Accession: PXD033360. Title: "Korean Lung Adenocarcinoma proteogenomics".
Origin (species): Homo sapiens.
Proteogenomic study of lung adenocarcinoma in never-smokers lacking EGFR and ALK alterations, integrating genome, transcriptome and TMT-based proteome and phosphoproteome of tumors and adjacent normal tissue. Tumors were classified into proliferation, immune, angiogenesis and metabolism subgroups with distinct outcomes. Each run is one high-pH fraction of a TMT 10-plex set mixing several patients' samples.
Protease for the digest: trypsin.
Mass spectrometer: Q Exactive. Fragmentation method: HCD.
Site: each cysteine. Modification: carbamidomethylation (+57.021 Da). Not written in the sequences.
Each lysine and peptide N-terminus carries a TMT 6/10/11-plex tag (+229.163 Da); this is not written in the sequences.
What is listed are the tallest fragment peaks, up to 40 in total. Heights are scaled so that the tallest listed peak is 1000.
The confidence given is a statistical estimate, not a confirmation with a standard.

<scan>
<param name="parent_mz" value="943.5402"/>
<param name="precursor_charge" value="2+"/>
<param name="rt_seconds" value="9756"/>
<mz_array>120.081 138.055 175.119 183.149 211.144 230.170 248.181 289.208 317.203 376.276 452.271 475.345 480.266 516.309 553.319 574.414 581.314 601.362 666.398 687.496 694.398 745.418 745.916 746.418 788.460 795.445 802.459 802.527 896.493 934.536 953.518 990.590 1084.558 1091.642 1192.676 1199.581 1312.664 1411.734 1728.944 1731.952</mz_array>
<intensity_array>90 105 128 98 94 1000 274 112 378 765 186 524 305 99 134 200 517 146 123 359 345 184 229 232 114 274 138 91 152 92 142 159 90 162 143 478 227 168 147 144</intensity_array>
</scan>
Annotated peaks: 376.28 is y1 | 475.35 is y2 | 574.41 is y3 | 687.50 is y4 | 802.53 is y5 | 990.59 is y7 | 1091.64 is y8 | 1192.68 is y9 | 317.20 is b1 | 480.27 is b2 | 581.31 is b3 | 694.40 is b4 | 795.45 is b5 | 896.49 is b6 | 953.52 is b7 | 1084.56 is b8 | 1199.58 is b9 | 1312.66 is b10 | 1411.73 is b11 | 289.21 is a1 | 452.27 is a2 | 553.32 is a3 | 666.40 is a4 | 934.54 is precursor-H2O 2+ | 230.17 is tag ion
Assignment: SYTLTTGMDLVVK (secure, 99%)
Calculated mass: 1885.0636 Da | Cleavages seen: 12 of 12 | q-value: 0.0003 | Source protein: Intraflagellar transport protein 27 homolog (IFT27, Q9BW83) | Organism: Homo sapiens | Precursor neutral mass: 1885.066 Da | Order taken from the database: none